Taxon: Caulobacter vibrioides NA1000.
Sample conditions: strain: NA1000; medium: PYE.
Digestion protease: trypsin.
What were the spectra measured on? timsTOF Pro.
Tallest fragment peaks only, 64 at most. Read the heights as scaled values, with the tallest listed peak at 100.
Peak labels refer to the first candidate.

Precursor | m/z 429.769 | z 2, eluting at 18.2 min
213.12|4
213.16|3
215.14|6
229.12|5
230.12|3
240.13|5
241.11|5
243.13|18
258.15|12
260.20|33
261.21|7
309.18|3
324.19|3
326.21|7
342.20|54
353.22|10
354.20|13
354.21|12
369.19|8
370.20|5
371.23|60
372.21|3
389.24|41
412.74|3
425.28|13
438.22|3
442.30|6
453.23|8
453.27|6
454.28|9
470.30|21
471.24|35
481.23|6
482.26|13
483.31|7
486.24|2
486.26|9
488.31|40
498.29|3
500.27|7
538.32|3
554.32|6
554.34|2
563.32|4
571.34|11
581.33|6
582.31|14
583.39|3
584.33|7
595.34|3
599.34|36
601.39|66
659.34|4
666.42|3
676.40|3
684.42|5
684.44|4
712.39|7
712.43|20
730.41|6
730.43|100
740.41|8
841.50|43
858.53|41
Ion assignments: 260.20 -> y2, 389.24 -> y3, 488.31 -> y4, 601.39 -> y5, 730.43 -> y6, 258.15 -> b2, 371.23 -> b3, 470.30 -> b4, 599.34 -> b5, 712.43 -> b6, 583.39 -> y5-18, 240.13 -> b2-18, 354.20 -> b3-17, 453.27 -> b4-17, 581.33 -> b5-18, 582.31 -> b5-17, 442.30 -> a4, 571.34 -> a5, 858.53 -> parent, 215.14 -> internal EI-28, 229.12 -> internal VE, 243.13 -> internal EI, 324.19 -> internal EIV-18, 342.20 -> internal EIV, 471.24 -> internal EIVE
What it could be:
1. KEIVELK	99%
PTMs: none; Formula: C39H71N9O12; Intensity explained: 72%; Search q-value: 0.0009; Protein match: Uncharacterized protein (CCNA_00398, A0A0H3C6R0); Protein's organism: Caulobacter vibrioides; Neutral mass: 857.523 Da; Order taken from the database: none